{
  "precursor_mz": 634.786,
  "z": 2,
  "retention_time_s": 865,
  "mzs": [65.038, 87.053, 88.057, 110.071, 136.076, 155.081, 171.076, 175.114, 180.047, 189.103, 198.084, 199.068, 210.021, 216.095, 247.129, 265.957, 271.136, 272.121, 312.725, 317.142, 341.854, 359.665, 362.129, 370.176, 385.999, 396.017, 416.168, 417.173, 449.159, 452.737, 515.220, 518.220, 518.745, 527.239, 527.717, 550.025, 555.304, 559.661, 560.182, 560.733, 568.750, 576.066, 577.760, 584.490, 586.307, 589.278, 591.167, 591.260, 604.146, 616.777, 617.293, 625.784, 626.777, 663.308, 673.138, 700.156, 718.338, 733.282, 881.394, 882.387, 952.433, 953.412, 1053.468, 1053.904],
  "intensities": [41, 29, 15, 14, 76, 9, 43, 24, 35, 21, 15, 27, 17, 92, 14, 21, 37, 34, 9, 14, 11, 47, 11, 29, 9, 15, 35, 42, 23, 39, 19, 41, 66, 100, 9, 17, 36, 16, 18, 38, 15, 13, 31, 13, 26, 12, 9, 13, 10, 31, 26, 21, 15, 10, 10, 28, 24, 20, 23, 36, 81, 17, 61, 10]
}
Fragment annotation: 175.114 (y1 +R), 589.278 (y4 +NYH), 718.338 (y5 +E), 359.665 (y5++), 881.394 (y6 +Y), 952.433 (y7 +A), 1053.468 (y8 +T), 527.239 (y8++), 577.760 (y9++ +T), 216.095 (b2 +NT), 317.142 (b3 +T), 568.750 (y9-H2O++), 198.084 (b2-H2O), 199.068 (b2-NH3), 370.176 (b4-H2O), 625.784 (prec-H2O++), 110.071 (imm H), 136.076 (imm Y)
Suggested sequence: NTTAYENYHR (prob. 0.99)
Modified residues: none
Elemental formula: C54H77N17O19
Calculated mass: 1267.5582 Da
Intensity explained: 40%
Bonds covered: 7 of 9
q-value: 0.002
Measured neutral mass: 1267.557 Da
Residues the ladder does not order: N7-H9

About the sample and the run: The sample is from Morus alba. Experimental condition: material: suspension culture cells; extract: total protein, phenol extraction, tryptic digest. The protease used was trypsin. MS/MS on 6550 iFunnel Q-TOF LC/MS, fragmentation by CID.